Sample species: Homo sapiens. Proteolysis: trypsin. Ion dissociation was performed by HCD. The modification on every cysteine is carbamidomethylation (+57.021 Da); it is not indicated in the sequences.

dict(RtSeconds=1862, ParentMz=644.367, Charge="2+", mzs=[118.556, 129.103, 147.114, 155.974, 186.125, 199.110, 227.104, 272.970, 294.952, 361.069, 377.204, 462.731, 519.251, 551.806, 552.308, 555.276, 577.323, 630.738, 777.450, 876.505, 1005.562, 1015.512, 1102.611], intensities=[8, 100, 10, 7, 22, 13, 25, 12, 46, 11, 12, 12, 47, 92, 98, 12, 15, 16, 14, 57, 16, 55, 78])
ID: GKPQ(deam)VSISITEK
How sure: 99%
Other contenders: none found
PTMs: deamidation on Q4
Elemental formula: C56H98N14O20
Calculated monoisotopic mass: 1286.7082 Da
Bonds covered: 7 of 11
From protein: AP-5 complex subunit mu-1 (AP5M1, Q9H0R1)
Assignments:
129.103,y1-H2O
147.114,y1
186.125,b2
199.110,internal PQ(deam)-CO
227.104,internal PQ(deam)
377.204,y3
551.806,y10(2+)
552.308,y10(2+) isotope
577.323,y5
777.450,y7
876.505,y8
1005.562,y9
1102.611,y10